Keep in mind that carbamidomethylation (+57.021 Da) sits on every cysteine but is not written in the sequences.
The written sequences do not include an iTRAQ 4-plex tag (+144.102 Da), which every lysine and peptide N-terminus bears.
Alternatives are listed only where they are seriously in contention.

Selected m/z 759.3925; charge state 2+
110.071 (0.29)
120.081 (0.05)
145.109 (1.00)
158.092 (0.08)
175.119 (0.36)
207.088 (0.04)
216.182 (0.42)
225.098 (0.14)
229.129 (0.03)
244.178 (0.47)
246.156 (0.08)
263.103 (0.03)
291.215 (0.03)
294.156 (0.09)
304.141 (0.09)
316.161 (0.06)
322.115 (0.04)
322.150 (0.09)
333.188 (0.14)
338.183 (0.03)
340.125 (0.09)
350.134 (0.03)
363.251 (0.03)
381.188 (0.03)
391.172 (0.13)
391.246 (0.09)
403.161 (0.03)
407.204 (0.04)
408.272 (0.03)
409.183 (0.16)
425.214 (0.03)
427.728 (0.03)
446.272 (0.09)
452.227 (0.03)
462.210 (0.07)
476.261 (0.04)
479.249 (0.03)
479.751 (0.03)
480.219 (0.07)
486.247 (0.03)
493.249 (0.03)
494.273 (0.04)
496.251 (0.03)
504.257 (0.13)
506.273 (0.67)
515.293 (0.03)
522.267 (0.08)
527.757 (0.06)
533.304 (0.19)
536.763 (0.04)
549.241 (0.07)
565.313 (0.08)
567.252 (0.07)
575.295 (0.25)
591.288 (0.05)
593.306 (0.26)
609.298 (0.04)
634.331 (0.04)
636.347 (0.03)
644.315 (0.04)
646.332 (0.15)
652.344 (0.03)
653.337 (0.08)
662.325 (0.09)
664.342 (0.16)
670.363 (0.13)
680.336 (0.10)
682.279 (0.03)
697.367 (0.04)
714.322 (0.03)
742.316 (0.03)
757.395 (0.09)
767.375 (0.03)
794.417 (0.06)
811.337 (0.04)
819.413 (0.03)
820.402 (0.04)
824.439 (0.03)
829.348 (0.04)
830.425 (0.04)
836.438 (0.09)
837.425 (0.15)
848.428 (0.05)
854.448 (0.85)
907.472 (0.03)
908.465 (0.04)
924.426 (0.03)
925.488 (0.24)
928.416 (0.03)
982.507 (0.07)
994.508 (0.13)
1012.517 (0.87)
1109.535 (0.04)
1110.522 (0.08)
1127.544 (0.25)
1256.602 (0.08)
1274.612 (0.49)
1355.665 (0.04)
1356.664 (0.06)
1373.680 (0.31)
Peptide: VFDSAPSHSISAR (secure, 99%)
Elemental formula: C63[13C]3H104N19[15N]O21
Share of listed intensity explained: 80%
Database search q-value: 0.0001
Protein: Ciliary microtubule associated protein 1A (Cimap1a, Q920N1)
Taxon: Mus musculus
Precursor neutral mass: 1516.770 Da
Order not shown by the fragments: none
Ion assignments:
175.119,y1
246.156,y2
333.188,y3
446.272,y4
533.304,y5
670.363,y6
757.395,y7
854.448,y8
427.728,y8^2
925.488,y9
1012.517,y10
1127.544,y11
1274.612,y12
244.178,b1
391.246,b2
506.273,b3
593.306,b4
664.342,b5
848.428,b7
493.249,b8^2
536.763,b9^2
158.092,y1-NH3
229.129,y2-NH3
316.161,y3-NH3
515.293,y5-H2O
653.337,y6-NH3
836.438,y8-H2O
837.425,y8-NH3
907.472,y9-H2O
908.465,y9-NH3
994.508,y10-H2O
1109.535,y11-H2O
1110.522,y11-NH3
1256.602,y12-H2O
575.295,b4-H2O
646.332,b5-H2O
527.757,b9-H2O^2
216.182,a1
363.251,a2
565.313,a4
636.347,a5
207.088,SH-H2O internal
225.098,SH internal
263.103,FD internal
304.141,PSH-H2O internal
322.150,PSH internal
338.183,HSI internal
350.134,FDS internal
409.183,PSHS internal
425.214,SHSI internal
522.267,PSHSI internal
609.298,PSHSIS internal
110.071,imm(H)
120.081,imm(F)
145.109,intact tag

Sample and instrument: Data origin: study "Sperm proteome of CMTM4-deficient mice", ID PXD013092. In terms of species, the sample is from Mus musculus. The sample: material: sperm; itraq mix: Cmtm4 knockout and wild type. Enzyme used for proteolysis: trypsin. Spectra were acquired on Q Exactive.